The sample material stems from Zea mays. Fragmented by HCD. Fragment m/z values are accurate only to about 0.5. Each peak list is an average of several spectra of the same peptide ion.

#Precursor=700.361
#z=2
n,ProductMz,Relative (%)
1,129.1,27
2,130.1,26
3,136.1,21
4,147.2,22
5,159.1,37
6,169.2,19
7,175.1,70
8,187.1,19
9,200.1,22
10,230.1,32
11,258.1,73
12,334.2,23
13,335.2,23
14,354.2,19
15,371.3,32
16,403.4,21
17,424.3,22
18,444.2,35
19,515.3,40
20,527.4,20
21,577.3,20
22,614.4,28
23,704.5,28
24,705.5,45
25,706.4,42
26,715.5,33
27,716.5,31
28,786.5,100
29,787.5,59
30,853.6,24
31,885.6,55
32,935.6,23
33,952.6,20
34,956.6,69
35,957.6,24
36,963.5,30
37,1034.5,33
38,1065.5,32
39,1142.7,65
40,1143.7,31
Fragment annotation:
175.1  y1 +R
371.3  y3 +PV
527.4  y5 +GV
715.5  y7 +TS
786.5  y8 +A
885.6  y9 +V
956.6  y10 +A
1142.7  y11 +W
258.1  b2 +PC[Carbamidomethyl]
444.2  b3 +W
515.3  b4 +A
354.2  y3-NH3
230.1  a2
614.4  b5 or y6
159.1  immonium W
787.5  y8 M+1
957.6  y10 M+1
1143.7  y11 M+1
Plausible peptides:
1. PC[Carbamidomethyl]WAVATSGVPVR [99%]
Mods: carbamidomethylation on C2 | Elemental formula: C62H98N18O17S | Calculated mass: 1398.7078 Da